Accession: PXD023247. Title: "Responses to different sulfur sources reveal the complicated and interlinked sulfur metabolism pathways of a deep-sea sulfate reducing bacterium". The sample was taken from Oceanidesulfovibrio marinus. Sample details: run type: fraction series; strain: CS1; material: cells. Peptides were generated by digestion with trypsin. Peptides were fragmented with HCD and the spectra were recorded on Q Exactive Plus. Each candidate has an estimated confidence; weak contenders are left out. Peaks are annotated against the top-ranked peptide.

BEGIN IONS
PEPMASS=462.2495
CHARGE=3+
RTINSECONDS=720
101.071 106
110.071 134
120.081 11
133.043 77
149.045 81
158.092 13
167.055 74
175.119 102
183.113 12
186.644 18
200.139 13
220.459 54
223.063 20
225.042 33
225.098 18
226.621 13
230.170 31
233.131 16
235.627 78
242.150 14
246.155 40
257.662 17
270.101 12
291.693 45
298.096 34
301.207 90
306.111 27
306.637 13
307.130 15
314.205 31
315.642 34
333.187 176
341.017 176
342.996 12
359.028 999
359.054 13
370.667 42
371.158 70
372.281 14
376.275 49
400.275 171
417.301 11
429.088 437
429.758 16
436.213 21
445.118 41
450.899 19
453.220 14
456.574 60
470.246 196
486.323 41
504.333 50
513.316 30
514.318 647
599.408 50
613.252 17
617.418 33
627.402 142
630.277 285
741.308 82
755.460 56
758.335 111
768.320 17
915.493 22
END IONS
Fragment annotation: 101.071 immonium Q, 110.071 immonium H, 133.043 immonium C(cam), 158.092 y1-NH3, 175.119 y1, 225.098 int. HS, 226.621 y4-H2O^2, 230.170 whole tag, 235.627 y4^2, 242.150 int. IQ, 246.155 y2, 270.101 int. C[Carbamidomethyl]H-CO, 298.096 int. C[Carbamidomethyl]H, 301.207 b1, 306.637 y5-H2O^2, 307.130 y5-NH3^2, 315.642 y5^2, 333.187 y3, 370.667 y6-H2O^2, 371.158 y6-NH3^2, 372.281 a2, 400.275 b2, 436.213 y7^2, 453.220 y4-NH3, 456.574 p-NH3^3, 470.246 y4, 486.323 a3, 514.318 b3, 599.408 a4, 613.252 y5-NH3, 627.402 b4, 630.277 y5, 741.308 y6-NH3, 755.460 b5, 758.335 y6, 915.493 b6
Rank 1: [TMT6plex]-AVNIQC[Carbamidomethyl]HSAR
Probability: 0.99
Molecular formula: C54[13C]4H98N19[15N]O17S
Precursor error: +1.6 ppm
Explained intensity: 56%
Bond coverage: 9 of 9
Observed mass: 1383.727 Da
Peptide ends: one end was not made by the enzyme
Order taken from the database: none